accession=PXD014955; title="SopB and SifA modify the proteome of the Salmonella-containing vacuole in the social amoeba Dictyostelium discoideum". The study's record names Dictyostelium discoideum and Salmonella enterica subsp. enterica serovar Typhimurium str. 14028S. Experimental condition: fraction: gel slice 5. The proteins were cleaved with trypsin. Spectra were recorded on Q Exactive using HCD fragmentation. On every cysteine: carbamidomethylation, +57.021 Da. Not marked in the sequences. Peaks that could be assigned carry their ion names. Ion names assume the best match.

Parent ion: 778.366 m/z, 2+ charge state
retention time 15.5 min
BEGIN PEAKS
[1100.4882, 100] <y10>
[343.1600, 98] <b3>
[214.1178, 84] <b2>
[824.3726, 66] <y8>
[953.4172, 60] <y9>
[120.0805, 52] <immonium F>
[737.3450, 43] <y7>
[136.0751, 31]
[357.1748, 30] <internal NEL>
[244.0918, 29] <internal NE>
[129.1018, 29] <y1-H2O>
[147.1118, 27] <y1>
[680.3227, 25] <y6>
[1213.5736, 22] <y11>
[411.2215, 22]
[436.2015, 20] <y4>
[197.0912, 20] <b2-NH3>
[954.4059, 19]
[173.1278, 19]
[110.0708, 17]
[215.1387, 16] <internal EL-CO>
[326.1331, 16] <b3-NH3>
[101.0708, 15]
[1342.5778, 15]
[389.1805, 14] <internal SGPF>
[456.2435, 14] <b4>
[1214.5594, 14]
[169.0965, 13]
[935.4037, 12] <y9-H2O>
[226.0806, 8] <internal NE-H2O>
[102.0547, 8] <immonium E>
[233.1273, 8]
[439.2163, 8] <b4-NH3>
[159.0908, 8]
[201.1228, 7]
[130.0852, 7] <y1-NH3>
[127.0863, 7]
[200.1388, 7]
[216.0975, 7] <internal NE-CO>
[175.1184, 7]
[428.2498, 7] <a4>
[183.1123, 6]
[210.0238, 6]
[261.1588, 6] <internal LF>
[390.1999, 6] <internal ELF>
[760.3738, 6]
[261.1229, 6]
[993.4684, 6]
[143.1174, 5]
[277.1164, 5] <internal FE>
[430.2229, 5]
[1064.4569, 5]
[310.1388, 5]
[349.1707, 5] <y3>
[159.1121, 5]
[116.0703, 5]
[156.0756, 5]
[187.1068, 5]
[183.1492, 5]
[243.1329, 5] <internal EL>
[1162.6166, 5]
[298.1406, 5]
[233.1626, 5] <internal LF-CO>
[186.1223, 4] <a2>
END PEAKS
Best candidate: VNELFESGPFSSDK (secure)
Mods: none; Monoisotopic mass: 1554.7202 Da; Explained intensity: 75%; Backbone bonds with an ion: 10 of 13; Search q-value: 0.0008; Protein: Peptidase S49 domain-containing protein (DDB_G0278333, Q54YA6); Position in protein: 252-265; Order taken from the database: V1-N2, P9-F10, S12-D13